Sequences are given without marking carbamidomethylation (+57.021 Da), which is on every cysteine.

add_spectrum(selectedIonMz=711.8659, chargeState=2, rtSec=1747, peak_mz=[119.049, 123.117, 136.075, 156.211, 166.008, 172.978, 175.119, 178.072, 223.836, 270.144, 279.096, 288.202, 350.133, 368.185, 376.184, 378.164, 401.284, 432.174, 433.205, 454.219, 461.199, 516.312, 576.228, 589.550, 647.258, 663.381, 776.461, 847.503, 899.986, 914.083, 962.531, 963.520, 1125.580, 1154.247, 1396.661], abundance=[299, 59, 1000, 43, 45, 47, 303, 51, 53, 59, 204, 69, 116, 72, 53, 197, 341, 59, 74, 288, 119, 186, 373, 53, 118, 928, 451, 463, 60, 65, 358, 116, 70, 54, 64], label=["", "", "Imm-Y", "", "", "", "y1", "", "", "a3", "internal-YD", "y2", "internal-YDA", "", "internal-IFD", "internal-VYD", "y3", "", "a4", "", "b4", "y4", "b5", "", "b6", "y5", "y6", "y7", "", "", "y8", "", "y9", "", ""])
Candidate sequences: {"[Gln->pyro-Glu]-QSVYDAIFDLIR": 0.99}
Calculated monoisotopic mass: 1421.7191 Da
Precursor mass error: -1.3 ppm
Cleavages seen: 9 of 11
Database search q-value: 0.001
From protein: Enoyl-[acyl-carrier-protein] reductase, mitochondrial (mecr, Q54YT4)
Position in protein: 301-312
Neutral mass: 1421.717 Da

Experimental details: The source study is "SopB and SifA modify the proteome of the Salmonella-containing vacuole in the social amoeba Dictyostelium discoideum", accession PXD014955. Organisms in this study: Dictyostelium discoideum and Salmonella enterica subsp. enterica serovar Typhimurium str. 14028S. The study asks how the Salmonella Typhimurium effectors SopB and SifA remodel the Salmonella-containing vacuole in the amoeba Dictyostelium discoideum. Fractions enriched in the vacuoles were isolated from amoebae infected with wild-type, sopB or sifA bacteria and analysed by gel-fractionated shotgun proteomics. Recorded for this sample: fraction: gel slice 7. Protease for the digest: trypsin. Tandem mass spectra were obtained on Q Exactive by means of HCD fragmentation.